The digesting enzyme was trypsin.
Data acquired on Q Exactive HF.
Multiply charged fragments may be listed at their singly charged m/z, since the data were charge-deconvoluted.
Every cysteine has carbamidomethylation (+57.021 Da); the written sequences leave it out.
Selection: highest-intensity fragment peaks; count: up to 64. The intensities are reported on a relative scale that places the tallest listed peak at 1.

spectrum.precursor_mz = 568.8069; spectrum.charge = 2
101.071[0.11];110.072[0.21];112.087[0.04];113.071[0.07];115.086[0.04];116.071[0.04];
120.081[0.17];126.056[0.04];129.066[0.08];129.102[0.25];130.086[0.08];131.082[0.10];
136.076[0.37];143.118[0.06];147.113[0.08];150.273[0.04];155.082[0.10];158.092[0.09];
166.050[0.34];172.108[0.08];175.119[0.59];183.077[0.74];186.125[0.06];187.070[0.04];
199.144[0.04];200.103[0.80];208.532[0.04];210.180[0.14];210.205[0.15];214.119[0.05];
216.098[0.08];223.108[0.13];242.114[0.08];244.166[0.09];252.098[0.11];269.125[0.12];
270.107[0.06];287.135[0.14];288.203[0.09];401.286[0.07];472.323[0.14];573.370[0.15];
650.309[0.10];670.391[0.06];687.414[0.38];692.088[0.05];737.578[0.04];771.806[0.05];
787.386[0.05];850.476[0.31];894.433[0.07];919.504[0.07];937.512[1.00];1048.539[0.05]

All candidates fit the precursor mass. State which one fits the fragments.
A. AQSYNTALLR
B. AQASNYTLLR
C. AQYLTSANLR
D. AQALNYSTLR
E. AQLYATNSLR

Answer A: AQSYNTALLR. Matched b and y ion counts: 10 for A, 5 for B, 4 for C, 4 for D and 4 for E.

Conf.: near certain
Fragment assignments:
mz,ion
101.071,imm. Q
112.087,imm. R-NH3
136.076,imm. Y
158.092,y1-NH3
172.108,a2
175.119,y1
183.077,b2-NH3
200.103,b2
216.098,int. QS
269.125,b3-H2O
270.107,b3-NH3
287.135,b3
288.203,y2
401.286,y3
472.323,y4
573.370,y5
670.391,y6-NH3
687.414,y6
850.476,y7
919.504,y8-H2O
937.512,y8
1048.539,y9-NH3